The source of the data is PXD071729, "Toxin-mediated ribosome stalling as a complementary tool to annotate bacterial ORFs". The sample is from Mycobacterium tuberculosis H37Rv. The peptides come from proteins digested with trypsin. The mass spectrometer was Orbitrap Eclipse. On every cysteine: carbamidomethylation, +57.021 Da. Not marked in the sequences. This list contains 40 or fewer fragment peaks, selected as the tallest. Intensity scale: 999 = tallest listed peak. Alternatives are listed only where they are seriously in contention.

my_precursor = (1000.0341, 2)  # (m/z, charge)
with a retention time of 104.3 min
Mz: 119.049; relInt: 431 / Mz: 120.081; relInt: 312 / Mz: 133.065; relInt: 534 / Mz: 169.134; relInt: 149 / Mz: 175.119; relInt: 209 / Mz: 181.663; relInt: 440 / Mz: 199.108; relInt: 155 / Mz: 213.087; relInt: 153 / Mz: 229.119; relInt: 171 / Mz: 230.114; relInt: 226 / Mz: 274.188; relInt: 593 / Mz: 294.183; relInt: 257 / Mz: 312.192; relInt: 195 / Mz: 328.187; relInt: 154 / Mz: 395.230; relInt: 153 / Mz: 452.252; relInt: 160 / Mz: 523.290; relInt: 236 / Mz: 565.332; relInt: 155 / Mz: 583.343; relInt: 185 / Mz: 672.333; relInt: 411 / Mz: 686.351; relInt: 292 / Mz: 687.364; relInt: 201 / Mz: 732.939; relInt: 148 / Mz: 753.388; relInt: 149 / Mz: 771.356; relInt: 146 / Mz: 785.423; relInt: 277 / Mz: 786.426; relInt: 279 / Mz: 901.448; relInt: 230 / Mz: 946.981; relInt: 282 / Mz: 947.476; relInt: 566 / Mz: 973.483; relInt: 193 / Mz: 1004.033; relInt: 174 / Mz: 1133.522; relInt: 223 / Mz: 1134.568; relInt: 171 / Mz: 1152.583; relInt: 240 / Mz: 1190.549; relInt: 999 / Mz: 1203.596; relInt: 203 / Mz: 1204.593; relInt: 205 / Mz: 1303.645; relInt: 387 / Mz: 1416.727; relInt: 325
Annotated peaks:
120.081  immonium F
294.183  int. PTI-H2O
312.192  int. PTI
395.230  y3
452.252  b5-H2O
523.290  y5
565.332  b6-H2O
583.343  b6
686.351  y6
785.423  y7
786.426  y7 iso1
973.483  y9
1133.522  y10
1190.549  y11
1303.645  y12
1416.727  y13
Call: IASPTILLGCSTVYGAFTK (prob. 0.99)
PTMs: only the fixed ones
Chemical formula: C91H147N21O27S
Error: +2.0 ppm
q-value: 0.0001
From protein: Putative malate oxidoreductase [NAD] (mez, P9WK25)
Taxon: Mycobacterium tuberculosis
Order not fixed by the main ion series: I1-I6, S11-T12, G15-A16, F17-K19